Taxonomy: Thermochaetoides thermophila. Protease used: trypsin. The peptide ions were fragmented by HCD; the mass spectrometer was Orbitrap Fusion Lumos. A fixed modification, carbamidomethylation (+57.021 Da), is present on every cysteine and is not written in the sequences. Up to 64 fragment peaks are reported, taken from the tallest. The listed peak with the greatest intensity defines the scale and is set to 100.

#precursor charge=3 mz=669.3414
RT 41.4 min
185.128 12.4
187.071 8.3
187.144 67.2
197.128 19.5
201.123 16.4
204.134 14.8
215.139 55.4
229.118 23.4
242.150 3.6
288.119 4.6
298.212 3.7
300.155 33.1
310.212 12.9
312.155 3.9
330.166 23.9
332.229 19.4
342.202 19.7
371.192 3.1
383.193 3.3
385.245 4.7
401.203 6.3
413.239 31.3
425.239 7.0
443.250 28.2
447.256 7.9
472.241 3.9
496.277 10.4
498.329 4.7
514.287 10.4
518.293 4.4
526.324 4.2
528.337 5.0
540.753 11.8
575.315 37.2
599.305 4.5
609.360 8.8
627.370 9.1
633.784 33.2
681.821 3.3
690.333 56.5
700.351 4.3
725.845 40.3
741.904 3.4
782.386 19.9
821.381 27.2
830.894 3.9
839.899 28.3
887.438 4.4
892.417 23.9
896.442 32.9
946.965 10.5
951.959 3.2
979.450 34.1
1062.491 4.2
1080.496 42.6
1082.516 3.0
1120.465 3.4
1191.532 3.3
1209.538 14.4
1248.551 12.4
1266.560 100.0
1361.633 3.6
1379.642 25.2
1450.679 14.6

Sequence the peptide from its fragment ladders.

The 3+ precursor ion, m/z 669.3414, has neutral mass 2005.002 Da.

y series, C-terminal residue first, counted from water plus a proton (19.018):
y2 204.134: +185.116 = possibly G + K
y3 332.229: +128.095 = K
y4 447.256: +115.027 = D
y5 518.293: +71.037 = A
y6 575.315: +57.022 = G
y8 821.381: +246.066 = possibly D + M
y9 892.417: +71.036 = A
y10 979.450: +87.033 = S
y11 1080.496: +101.046 = T
y12 1209.538: +129.042 = E
y13 1266.560: +57.022 = G
y14 1379.642: +113.082 = L/I
y15 1450.679: +71.037 = A
Subtracting the last y ion from MH+: 555.33 = a gap of unknown composition

Starting from a proton (1.007), the b series reads from the N-terminus:
b2 215.139: +214.132 = possibly L/I + T
b4 443.250: +228.111 = possibly D + L/I, or E + V, or M + P
b6 627.370: +184.120 = possibly A + L/I

The complement of y 1450.679 lies 113.09 from b 443.250: L/I

What the steps support is {214.132}{228.111}LALGETSA{246.066}GADK{185.116}; they leave the rest open. L stands for leucine or isoleucine, which have the same mass.

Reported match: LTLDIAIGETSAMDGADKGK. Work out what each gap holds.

LT weighs 214.132, for the gap of 214.132.
LD weighs 228.111, for the gap of 228.111.
MD weighs 246.067, for the gap of 246.066.
GK weighs 185.116, for the gap of 185.116.
Total: 2005.004 Da calculated, 2005.002 Da from the precursor.

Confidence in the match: 99%
Fragment ions:
* 185.128 = internal-IA
* 187.071 = internal-GE
* 187.144 = a2
* 197.128 = b2-H2O
* 201.123 = internal-LD-CO
* 204.134 = y2
* 215.139 = b2
* 229.118 = internal-LD
* 242.150 = internal-AIG
* 288.119 = internal-GET
* 298.212 = internal-IAI
* 300.155 = internal-DIA
* 310.212 = b3-H2O
* 312.155 = internal-TLD-H2O
* 330.166 = internal-TLD
* 332.229 = y3
* 342.202 = internal-LDI
* 371.192 = internal-AIGE
* 401.203 = internal-IGET
* 413.239 = internal-LDIA
* 425.239 = b4-H2O
* 443.250 = b4
* 447.256 = y4
* 518.293 = y5
* 540.753 = y11++
* 575.315 = y6
* 609.360 = b6-H2O
* 627.370 = b6
* 633.784 = y13++
* 725.845 = y15++
* 782.386 = y16++
* 821.381 = y8
* 830.894 = y17-H2O++
* 839.899 = y17++
* 887.438 = y18-H2O++
* 892.417 = y9
* 896.442 = y18++
* 946.965 = y19++
* 979.450 = y10
* 1062.491 = y11-H2O
* 1080.496 = y11
* 1191.532 = y12-H2O
* 1209.538 = y12
* 1248.551 = y13-H2O
* 1266.560 = y13
* 1361.633 = y14-H2O
* 1379.642 = y14
* 1450.679 = y15